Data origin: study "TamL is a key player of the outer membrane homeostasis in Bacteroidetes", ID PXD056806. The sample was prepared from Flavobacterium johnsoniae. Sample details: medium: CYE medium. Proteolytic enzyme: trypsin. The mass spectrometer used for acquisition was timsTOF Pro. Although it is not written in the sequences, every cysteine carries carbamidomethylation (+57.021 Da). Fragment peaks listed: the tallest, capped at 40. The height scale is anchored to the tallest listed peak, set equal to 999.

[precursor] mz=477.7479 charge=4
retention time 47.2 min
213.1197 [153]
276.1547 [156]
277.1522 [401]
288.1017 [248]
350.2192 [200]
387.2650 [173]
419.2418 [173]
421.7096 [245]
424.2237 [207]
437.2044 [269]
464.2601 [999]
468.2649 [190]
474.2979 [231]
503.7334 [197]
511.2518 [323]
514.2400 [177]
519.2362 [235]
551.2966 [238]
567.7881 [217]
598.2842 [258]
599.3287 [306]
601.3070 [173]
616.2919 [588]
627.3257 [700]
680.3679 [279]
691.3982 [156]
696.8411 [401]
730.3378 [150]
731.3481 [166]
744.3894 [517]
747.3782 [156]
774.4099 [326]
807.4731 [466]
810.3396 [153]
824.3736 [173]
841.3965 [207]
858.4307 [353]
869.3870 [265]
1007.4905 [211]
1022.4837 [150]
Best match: LHVNYFLYNKPENEK
Probability: 0.99
Mods: none
Monoisotopic mass: 1906.9577 Da
Share of listed intensity explained: 52%
Cleavages seen: 10 of 14
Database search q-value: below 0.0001
Taxon: Flavobacterium johnsoniae
Precursor neutral mass: 1906.962 Da
What each peak is:
| m/z | ion |
|---|---|
| 276.1547 | y2 |
| 277.1522 | internal LY |
| 350.2192 | b3 |
| 424.2237 | internal YFL |
| 464.2601 | b4 |
| 511.2518 | y8^2 |
| 514.2400 | internal HVNY |
| 519.2362 | y4 |
| 567.7881 | y9^2 |
| 598.2842 | y5-H2O |
| 599.3287 | a5 |
| 616.2919 | y5 |
| 627.3257 | b5 |
| 744.3894 | y6 |
| 841.3965 | y7-NH3 |
| 858.4307 | y7 |